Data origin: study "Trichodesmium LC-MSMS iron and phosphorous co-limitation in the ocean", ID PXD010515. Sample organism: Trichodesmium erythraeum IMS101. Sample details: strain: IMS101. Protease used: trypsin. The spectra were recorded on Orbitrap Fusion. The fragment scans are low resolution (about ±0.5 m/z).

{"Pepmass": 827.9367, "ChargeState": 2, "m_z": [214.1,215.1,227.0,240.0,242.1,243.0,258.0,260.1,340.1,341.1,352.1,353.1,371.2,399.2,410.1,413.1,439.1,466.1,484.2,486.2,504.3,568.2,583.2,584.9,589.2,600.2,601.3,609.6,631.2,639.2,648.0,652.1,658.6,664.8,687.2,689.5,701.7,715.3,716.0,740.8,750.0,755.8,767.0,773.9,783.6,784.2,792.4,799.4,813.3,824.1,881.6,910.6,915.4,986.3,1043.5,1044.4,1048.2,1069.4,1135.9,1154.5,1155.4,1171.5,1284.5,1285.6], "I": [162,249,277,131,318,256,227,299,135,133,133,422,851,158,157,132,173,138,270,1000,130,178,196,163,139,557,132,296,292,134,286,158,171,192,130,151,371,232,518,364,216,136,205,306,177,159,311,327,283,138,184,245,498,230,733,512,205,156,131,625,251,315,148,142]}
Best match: LEQLQGASLDNPEIK
Confidence: 99%
Could also be: none
PTMs: none; Molecular formula: C71H119N19O26; Theoretical neutral mass: 1653.8574 Da; Matched intensity: 48%; Cleavages seen: 10 of 14; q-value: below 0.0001; Source protein: peptidylprolyl isomerase (Tery_3559, Q10YN0); Position in protein: 213-227; Organism: Trichodesmium erythraeum
Fragment ions: {"y4": 486.2, "b3": 371.2, "y10": 1043.5, "y11-NH3": 1154.5, "y5": 600.2, "y10 isotope": 1044.4, "y8": 915.4, "b3-H2O": 353.1, "y2-H2O": 242.1, "y11": 1171.5, "y2": 260.1, "b4": 484.2, "b2": 243.0, "y11-NH3 isotope": 1155.4, "a2": 215.1, "y6": 715.3, "y9": 986.3, "y12": 1284.5, "y12 isotope": 1285.6, "b4-H2O": 466.1, "y5 isotope": 601.3}